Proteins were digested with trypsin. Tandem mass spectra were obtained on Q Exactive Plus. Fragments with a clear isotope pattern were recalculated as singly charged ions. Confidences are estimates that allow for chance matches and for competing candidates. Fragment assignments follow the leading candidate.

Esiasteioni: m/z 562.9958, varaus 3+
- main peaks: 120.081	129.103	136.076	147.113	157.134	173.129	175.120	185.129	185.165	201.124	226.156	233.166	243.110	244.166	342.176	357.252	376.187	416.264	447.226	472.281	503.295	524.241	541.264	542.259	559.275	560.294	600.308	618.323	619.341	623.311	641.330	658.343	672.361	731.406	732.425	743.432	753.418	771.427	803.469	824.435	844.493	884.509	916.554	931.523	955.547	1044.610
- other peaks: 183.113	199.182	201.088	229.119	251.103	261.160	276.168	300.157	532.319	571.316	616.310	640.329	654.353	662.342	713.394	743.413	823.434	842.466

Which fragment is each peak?
120.081 imm F, 129.103 y1-H2O, 147.113 y1, 157.134 internal LA-CO, 173.129 internal SL-CO, 183.113 internal SL-H2O, 185.129 internal LA, 185.165 a2, 201.124 internal SL, 226.156 y2-H2O, 229.119 internal DI, 233.166 internal LF-CO, 244.166 y2, 261.160 internal LF, 357.252 y3, 376.187 internal LFD, 447.226 internal ALFD, 472.281 y4, 571.316 b5, 619.341 y5, 640.329 b6-H2O, 658.343 b6, 732.425 y6, 743.432 a7, 753.418 b7-H2O, 771.427 b7, 803.469 y7, 884.509 b8, 916.554 y8, 955.547 b9

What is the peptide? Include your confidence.
VLKDDSLLALFDIPK - 0.99

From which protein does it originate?
Bifunctional glutathionylspermidine synthetase/amidase (TUM16652_48950, A0ABD0BXU7), residues 281 to 295 (shared; other genes: 2).